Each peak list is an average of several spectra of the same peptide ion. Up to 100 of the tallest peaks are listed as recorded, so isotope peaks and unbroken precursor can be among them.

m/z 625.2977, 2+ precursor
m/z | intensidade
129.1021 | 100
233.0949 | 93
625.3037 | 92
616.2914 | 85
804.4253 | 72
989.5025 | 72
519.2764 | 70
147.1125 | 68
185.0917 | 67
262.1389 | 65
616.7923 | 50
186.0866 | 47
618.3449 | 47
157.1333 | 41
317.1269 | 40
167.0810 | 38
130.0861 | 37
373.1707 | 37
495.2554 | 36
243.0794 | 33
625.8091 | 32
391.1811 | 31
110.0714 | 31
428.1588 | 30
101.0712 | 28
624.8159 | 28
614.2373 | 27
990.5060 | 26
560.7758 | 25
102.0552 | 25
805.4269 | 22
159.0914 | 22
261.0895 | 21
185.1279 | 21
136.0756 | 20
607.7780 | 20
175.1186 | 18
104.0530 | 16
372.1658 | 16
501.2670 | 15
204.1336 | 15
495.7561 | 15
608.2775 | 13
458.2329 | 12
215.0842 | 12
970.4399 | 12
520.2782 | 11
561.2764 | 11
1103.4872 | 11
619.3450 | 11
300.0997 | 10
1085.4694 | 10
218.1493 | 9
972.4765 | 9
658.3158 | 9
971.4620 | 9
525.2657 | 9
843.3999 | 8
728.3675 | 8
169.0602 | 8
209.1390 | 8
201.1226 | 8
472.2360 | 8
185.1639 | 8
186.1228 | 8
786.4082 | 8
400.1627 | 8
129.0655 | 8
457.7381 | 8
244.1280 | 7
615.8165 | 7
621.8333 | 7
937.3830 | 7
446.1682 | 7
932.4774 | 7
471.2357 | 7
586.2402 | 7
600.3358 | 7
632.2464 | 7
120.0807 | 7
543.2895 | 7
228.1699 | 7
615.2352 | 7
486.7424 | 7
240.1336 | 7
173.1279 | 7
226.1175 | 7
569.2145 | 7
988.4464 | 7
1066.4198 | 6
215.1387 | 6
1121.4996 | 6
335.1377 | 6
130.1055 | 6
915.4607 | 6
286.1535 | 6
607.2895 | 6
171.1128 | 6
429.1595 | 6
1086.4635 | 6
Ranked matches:
- EMGQWVKEDK - 0.99
Mods: none; Share of listed intensity explained: 75%; From protein: NADPH-dependent curcumin reductase (curA, P76113); Position in protein: 298-307; Organism: Escherichia coli
Fragment assignments: Imm-Q (101.0712); a1 (102.0552); Imm-M (104.0530); y1-H2O (129.1021); y1-NH3 (130.0861); y1-H2O isotope (130.1055); y1 (147.1125); Imm-W (159.0914); internal GQ (186.0866); internal VK (228.1699); a2 (233.0949); b2-H2O (243.0794); y2-H2O (244.1280); b2 (261.0895); y2 (262.1389); internal WV (286.1535); b3-H2O (300.0997); internal MGQ (317.1269); internal GQW (372.1658); y3-H2O (373.1707); y3 (391.1811); b4-H2O (428.1588); b4-H2O isotope (429.1595); b4 (446.1682); y7-H2O++ (457.7381); y7-NH3++ (458.2329); internal GQWV (471.2357); internal VKED (472.2360); y8-NH3++ (486.7424); y8++ (495.2554); y8++ isotope (495.7561); y4-H2O (501.2670); y4 (519.2764); y4 isotope (520.2782); internal WVKE (543.2895); y9++ (560.7758); y9++ isotope (561.2764); y5-H2O (600.3358); b5-H2O (614.2373); b5-H2O isotope (615.2352); p-H2O++ (616.2914); p-H2O++ isotope (616.7923); y5 (618.3449); y5 isotope (619.3450); p++ (625.3037); p++ isotope (625.8091); b5 (632.2464); y6-H2O (786.4082); y6 (804.4253); y6 isotope (805.4269); y7-NH3 (915.4607); y7 (932.4774); b8-H2O (970.4399); y8-NH3 (972.4765); b8 (988.4464); y8 (989.5025); y8 isotope (990.5060); b9-H2O (1085.4694); b9-H2O isotope (1086.4635); b9 (1103.4872)

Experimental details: The analysed material came from Escherichia coli. Fragmentation technique: HCD.